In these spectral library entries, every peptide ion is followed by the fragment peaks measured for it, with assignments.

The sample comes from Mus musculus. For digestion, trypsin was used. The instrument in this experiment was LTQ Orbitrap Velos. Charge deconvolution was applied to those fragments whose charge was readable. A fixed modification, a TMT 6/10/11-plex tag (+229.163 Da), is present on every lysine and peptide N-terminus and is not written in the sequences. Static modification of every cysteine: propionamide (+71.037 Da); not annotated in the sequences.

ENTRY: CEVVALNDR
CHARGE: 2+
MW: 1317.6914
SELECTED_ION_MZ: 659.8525
| mass | relative abundance | ion |
| :-: | :-: | :-: |
| 102.06 | 3 | imm(E) |
| 112.09 | 6 | imm(R-NH3) |
| 116.07 | 3 |  |
| 158.09 | 7 | y1-NH3 |
| 175.12 | 49 | y1 |
| 188.16 | 6 |  |
| 230.17 | 29 | tag ion |
| 255.11 | 3 |  |
| 272.14 | 6 | y2-H2O |
| 273.12 | 4 | y2-NH3 |
| 273.21 | 3 |  |
| 288.20 | 6 |  |
| 301.21 | 4 |  |
| 376.22 | 5 | a1 |
| 387.16 | 4 | y3-NH3 |
| 404.22 | 6 | b1 |
| 430.25 | 3 |  |
| 505.26 | 4 | a2 |
| 515.33 | 5 |  |
| 533.26 | 13 | b2 |
| 588.31 | 4 | y5 |
| 604.33 | 3 | a3 |
| 632.33 | 17 | b3 |
| 644.38 | 13 |  |
| 674.32 | 16 |  |
| 687.38 | 5 | y6 |
| 731.40 | 15 | b4 |
| 775.37 | 4 |  |
| 786.45 | 5 | y7 |
| 802.44 | 15 | b5 |
| 803.36 | 27 |  |
| 888.45 | 8 |  |
| 915.50 | 7 |  |
| 916.44 | 10 |  |
| 1017.49 | 3 |  |
| 1088.52 | 3 |  |
| 1089.54 | 11 |  |
| 1143.56 | 18 |  |
| 1161.57 | 100 |  |
| 1317.69 | 60 |  |
Match confidence: 99%

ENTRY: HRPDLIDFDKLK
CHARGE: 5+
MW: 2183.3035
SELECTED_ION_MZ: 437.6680
| mass | relative abundance | ion |
| :-: | :-: | :-: |
| 104.50 | 2 |  |
| 120.08 | 55 | imm(F) |
| 157.13 | 7 |  |
| 230.17 | 31 | tag ion |
| 235.11 | 4 | DF-CO internal |
| 245.18 | 7 | y2 2+ |
| 263.10 | 6 | DF internal |
| 311.87 | 7 |  |
| 313.24 | 5 |  |
| 330.27 | 10 |  |
| 376.28 | 73 | y1 |
| 390.73 | 3 |  |
| 393.23 | 6 |  |
| 427.29 | 5 |  |
| 461.23 | 2 |  |
| 467.31 | 2 |  |
| 473.29 | 4 | DK internal |
| 475.90 | 3 |  |
| 489.36 | 29 | y2 |
| 555.84 | 2 |  |
| 556.66 | 3 |  |
| 556.99 | 4 |  |
| 565.67 | 3 |  |
| 620.36 | 4 | FDK internal |
| 724.35 | 2 |  |
| 735.41 | 20 | b4 |
| 846.62 | 36 | y3 |
| 848.50 | 29 | b5 |
| 961.55 | 10 |  |
| 961.66 | 22 |  |
| 982.78 | 2 |  |
| 1076.61 | 100 | b7 |
| 1108.71 | 12 | y5 |
| 1153.66 | 3 |  |
| 1223.66 | 20 |  |
| 1338.70 | 13 | b9 |
| 1463.01 | 3 |  |
| 1494.89 | 2 |  |
| 1677.95 | 13 | b10-H2O |
| 1695.96 | 47 | b10 |
Match confidence: 99%